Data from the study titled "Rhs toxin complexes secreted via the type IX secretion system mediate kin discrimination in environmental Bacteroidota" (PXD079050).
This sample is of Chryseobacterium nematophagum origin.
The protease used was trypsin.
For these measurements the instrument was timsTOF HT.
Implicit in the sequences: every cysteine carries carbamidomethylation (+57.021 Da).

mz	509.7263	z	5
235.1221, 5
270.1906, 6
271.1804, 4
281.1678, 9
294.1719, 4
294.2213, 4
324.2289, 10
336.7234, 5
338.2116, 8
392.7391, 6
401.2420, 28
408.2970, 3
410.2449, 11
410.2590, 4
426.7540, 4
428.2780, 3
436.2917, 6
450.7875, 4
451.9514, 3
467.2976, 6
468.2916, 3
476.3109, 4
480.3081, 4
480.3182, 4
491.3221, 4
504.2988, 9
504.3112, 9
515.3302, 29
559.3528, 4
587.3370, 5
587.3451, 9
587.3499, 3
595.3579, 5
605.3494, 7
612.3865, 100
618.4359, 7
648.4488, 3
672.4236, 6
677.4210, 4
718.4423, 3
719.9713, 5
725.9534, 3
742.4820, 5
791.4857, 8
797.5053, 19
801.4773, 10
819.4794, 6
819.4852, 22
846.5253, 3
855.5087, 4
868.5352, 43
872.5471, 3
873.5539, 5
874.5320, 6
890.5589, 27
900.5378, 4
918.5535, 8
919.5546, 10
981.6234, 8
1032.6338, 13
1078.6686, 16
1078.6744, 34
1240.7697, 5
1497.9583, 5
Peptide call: LRPHTLTVPKPLIPIAGKPIVQR
Confidence: 99%
Elemental formula: C119H206N34O27; Error: +6.3 ppm; Explained intensity: 69%; Bond coverage: 14 of 22; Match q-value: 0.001; Observed mass: 2543.595 Da; Residues whose order the peaks leave open: L1-R2, P3-H4, P9-P11, G17-K18, I20-R23
Assignments: 270.1906 b2 | 294.1719 b5-H2O++ | 324.2289 int. PLI | 401.2420 b7-H2O++ | 410.2449 b7++ | 436.2917 int. PKPL | 451.9514 b12+++ | 467.2976 int. PIAGK | 476.3109 a4 | 491.3221 y9++ | 504.2988 b4 | 515.3302 y4 | 587.3451 b5-H2O | 595.3579 y5-NH3 | 605.3494 b5 | 612.3865 y5 | 677.4210 b12++ | 718.4423 b6 | 791.4857 a7 | 797.5053 y7 | 801.4773 b7-H2O | 819.4852 b7 | 868.5352 y8 | 890.5589 a8 | 900.5378 b8-H2O | 918.5535 b8 | 981.6234 y9 | 1078.6744 y10 | 1240.7697 b11